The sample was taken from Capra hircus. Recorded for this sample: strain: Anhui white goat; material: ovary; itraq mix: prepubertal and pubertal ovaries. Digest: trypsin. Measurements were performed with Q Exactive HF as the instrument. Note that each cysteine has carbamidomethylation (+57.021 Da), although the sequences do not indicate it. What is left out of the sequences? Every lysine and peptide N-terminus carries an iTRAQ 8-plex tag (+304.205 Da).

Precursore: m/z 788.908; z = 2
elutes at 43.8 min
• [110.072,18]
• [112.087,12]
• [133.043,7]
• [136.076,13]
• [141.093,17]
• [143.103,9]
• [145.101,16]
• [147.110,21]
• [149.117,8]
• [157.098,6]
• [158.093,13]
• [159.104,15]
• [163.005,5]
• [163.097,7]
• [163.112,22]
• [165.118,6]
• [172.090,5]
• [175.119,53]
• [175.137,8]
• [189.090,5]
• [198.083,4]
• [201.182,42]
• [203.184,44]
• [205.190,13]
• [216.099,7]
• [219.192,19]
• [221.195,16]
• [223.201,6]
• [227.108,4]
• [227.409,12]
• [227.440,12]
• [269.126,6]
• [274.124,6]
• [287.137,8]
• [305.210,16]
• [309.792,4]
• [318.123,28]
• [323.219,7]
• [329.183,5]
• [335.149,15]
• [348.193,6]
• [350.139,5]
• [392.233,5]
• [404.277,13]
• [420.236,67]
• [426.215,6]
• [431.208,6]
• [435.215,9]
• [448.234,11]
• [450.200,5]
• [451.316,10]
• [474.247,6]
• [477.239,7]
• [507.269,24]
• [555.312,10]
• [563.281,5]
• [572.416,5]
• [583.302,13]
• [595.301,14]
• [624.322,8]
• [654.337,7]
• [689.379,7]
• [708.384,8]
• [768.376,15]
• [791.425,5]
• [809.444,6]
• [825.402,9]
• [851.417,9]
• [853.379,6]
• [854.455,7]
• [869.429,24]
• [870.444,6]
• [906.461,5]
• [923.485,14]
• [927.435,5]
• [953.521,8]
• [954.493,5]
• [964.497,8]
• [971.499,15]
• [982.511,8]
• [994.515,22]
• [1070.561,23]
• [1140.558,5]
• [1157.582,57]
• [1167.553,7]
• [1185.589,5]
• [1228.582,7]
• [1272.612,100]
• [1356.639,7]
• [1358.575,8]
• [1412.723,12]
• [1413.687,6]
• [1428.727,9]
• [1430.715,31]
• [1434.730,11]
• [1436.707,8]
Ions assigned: 175.119 (y1 +R) | 335.149 (y2 +C) | 448.234 (y3 +I) | 595.301 (y4 +F) | 708.384 (y5 +L) | 809.444 (y6 +T) | 923.485 (y7 +N) | 994.515 (y8 +A) | 1157.582 (y9 +Y) | 420.236 (b1 +D) | 583.302 (b2 +Y) | 654.337 (b3 +A) | 768.376 (b4 +N) | 869.429 (b5 +T) | 982.511 (b6 +L) | 158.093 (y1-17) | 318.123 (y2-17) | 431.208 (y3-17) | 791.425 (y6-18) | 906.461 (y7-17) | 1140.558 (y9-17) | 851.417 (b5-18) | 964.497 (b6-18) | 555.312 (a2) | 269.126 (ANT-18 internal) | 287.137 (ANT internal) | 329.183 (NTL internal) | 450.200 (YANT internal) | 112.087 (imm(R-17)) | 133.043 (imm(C(cam))) | 136.076 (imm(Y)) | 305.210 (whole tag)
Best candidate: DYANTLFICR - 99%
Mods: only the fixed ones
Formula: C63[13C]7H109N18[15N]O20S
Calculated monoisotopic mass: 1575.8022 Da
Matched intensity: 39%
Bonds covered: 9 of 9
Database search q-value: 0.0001
Taxon: Capra hircus
Observed mass: 1575.801 Da
Stretches of unproven order: none